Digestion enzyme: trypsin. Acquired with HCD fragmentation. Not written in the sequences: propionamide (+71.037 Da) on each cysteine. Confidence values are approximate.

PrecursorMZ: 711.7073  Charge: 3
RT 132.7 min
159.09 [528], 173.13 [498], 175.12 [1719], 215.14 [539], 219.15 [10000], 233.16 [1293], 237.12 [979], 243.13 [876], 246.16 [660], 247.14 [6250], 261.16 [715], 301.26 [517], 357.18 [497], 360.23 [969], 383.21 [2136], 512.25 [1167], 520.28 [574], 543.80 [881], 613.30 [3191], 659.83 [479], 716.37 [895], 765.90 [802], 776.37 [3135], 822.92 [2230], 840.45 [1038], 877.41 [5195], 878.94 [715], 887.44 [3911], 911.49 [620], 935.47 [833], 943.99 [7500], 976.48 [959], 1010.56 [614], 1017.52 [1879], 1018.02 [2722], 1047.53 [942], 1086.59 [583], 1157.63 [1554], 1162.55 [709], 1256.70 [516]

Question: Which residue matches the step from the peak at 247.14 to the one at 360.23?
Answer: The difference is 113.09, which corresponds to leucine or isoleucine (L/I), residue mass 113.08.

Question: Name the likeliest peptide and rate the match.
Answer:
- VFLENVIRDAVTYTEHAR (99%)

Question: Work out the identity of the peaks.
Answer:
mz,ion
219.15,a2
943.99,y16(2+)
247.14,b2
877.41,y7
887.44,y15(2+)
613.30,y5
776.37,y6
1018.02,y17(2+)+i
822.92,y14(2+)
383.21,y3
1017.52,y17(2+)
175.12,y1
1157.63,b10
233.16,internal FL-CO
512.25,y4
360.23,b3
976.48,y8
1047.53,y9
716.37,y12(2+)
543.80,b9(2+)
243.13,internal LE
935.47,b16-H2O(2+)
765.90,y13(2+)
261.16,internal FL
878.94,y15-NH3(2+)
1162.55,y10
246.16,y2
1086.59,b9
215.14,internal LE-CO
1256.70,b11
357.18,internal LEN
659.83,y11(2+)

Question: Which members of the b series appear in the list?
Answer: b2, b3, b9, b10 and b11.

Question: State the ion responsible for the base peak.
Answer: m/z 219.15, ion a2, the first 2 residues (VF), charge 1+, minus CO.

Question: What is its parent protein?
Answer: Histone H4 (PANT1444_LOCUS17313, A0A7S0NAG5, Phaeocystis antarctica), residues 61 to 78.

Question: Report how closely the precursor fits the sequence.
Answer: A theoretical m/z of 711.7078 puts the error at -0.6 ppm.